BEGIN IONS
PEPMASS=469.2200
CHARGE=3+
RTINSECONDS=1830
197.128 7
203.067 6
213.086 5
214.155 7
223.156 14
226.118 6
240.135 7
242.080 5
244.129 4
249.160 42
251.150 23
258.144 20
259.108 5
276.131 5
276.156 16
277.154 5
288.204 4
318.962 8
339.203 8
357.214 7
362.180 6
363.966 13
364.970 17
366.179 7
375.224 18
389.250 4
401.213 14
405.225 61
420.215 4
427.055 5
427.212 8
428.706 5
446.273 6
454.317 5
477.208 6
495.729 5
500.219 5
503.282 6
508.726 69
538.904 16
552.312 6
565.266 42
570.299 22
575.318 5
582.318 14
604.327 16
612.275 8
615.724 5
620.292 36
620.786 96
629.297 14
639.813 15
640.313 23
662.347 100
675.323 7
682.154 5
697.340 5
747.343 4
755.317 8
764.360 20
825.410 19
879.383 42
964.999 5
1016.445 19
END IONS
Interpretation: FQLHDC[+57.0215]TQVEK picked at isotope +1, probability 0.85
Mods: carbamidomethylation on C6; Elemental formula: C60H93N17O20S; Calculated mass: 1403.6503 Da; Matched intensity: 38%; Bonds covered: 9 of 10; Taxon: Homo sapiens; Measured neutral mass: 1404.638 Da (M+1 peak); Order not fixed by the main ion series: E10-K11
Labelled peaks: internal-LH-CO 223.156; internal-LH 251.150; y2-H2O 258.144; b2-NH3 259.108; b2 276.131; y2 276.156; y3-H2O 357.214; internal-LHD 366.179; y3 375.224; y8-NH3²⁺ 500.219; y4 503.282; y8²⁺ 508.726; b9²⁺ 565.266; y5 604.327; y10-H2O²⁺ 620.292; y10²⁺ 629.297; y6-NH3 747.343; y6 764.360; y7 879.383; y8 1016.445

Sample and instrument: Biological source: Homo sapiens. Recorded for this sample: material: exosomes (extracellular vesicles) from AML blasts; clinical group: acute myeloid leukemia; method: LC-MS/MS, Q Exactive. Digested with trypsin. Ion dissociation was performed by HCD.